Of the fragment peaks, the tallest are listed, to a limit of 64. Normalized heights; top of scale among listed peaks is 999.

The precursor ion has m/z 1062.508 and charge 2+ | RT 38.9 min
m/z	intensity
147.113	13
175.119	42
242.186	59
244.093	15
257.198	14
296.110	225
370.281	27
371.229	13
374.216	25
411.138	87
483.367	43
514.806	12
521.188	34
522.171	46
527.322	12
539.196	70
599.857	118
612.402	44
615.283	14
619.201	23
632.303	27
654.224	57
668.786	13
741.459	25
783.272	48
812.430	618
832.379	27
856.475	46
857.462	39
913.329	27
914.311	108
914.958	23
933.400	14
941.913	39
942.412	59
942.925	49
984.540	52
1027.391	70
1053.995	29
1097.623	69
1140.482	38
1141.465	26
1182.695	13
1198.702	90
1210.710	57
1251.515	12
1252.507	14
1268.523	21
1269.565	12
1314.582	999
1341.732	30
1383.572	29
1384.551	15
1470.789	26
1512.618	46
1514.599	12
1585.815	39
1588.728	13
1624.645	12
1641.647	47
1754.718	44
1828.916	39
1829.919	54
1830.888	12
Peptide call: LKKLEEDQIIMEDQN[Deamidated]C[Methylthio]K
Assignment confidence: 99%
Monoisotopic mass: 2122.9949 Da
Share of listed intensity explained: 45%
Protein match: Myosin-9 (Myh9, Q8VDD5)
Position in protein: 973-989
Organism: Mus musculus
Neutral mass: 2123.001 Da
Assigned peaks: y2 (296.110), y7 (914.311), y3 (411.138), y8 (1027.391), y4 (539.196), b9 (1097.623), b2 (242.186), y15^2 iso1 (942.412), y5 (654.224), b10 (1210.710), b15 iso1 (1829.919), b8 (984.540), y6 (783.272), y13 (1641.647), y4-NH3 (522.171), y12 (1512.618), b7 (856.475), y14 (1754.718), b5 (612.402), b4 (483.367), y15^2 (941.913), b13 (1585.815), b15 (1828.916), y9 (1140.482), y4-H2O (521.188), b11 (1341.732), y11 (1383.572), p-NH3^2 (1053.995), b3 (370.281), b12 (1470.789), b6 (741.459), b15^2 (914.958), y10 (1268.523), internal-DQ (244.093), internal-KK (257.198), y15-NH3^2 (933.400), internal-KLE (371.229), y1 (147.113), y13-NH3 (1624.645), y10-NH3 (1251.515)

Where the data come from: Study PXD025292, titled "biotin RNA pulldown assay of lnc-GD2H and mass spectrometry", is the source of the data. The sample analysed here came from Mus musculus. Digestion protease: trypsin. The data come from Q Exactive.